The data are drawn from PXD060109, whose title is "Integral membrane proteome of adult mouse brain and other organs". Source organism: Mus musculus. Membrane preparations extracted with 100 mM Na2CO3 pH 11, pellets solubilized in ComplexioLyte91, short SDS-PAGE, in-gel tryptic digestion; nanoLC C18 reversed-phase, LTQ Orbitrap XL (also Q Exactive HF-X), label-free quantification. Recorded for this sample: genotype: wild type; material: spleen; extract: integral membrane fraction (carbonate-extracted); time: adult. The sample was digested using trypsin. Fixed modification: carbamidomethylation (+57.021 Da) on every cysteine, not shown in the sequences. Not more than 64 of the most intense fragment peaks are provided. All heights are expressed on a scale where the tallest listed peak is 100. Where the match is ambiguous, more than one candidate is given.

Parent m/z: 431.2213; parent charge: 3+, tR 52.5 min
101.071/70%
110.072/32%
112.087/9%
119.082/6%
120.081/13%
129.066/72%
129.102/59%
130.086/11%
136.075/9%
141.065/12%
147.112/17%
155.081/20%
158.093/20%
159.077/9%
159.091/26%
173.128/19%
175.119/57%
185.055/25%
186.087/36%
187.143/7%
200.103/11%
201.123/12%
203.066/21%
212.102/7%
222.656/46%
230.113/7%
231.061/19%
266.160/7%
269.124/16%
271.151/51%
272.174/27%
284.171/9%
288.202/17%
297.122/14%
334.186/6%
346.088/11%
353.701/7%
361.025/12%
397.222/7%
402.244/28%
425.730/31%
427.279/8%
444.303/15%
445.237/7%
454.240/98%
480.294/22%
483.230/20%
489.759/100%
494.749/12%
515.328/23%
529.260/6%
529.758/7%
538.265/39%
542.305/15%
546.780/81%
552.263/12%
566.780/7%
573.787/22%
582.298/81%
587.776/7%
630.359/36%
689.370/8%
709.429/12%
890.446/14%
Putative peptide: GAANAGGSFDLRR, probability 0.99
Precursor mass error: -0.6 ppm
Matched intensity: 57%
Bonds covered: 9 of 12
Assigned peaks: y(1)+ = 175.119, y(3)+ = 444.303, y(3)++ = 222.656, y(5)++ = 353.701, y(6)++ = 397.222, y(7)++ = 425.730, y(8)++ = 454.240, y(9)++ = 489.759, y(10)++ = 546.780, y(11)++ = 582.298, b(2)+ = 129.066, b(3)+ = 200.103, y(1)-NH3+ = 158.093, y(3)-NH3+ = 427.279, y(4)-NH3+ = 542.305, y(5)-NH3+ = 689.370, y(8)-NH3+ = 890.446, y(8)-H2O++ = 445.237, y(10)-NH3++ = 538.265, y(11)-NH3++ = 573.787, b(4)-NH3+ = 297.122, a(2)+ = 101.071, internal AN = 186.087, immonium R-NH3 = 112.087, immonium F = 120.081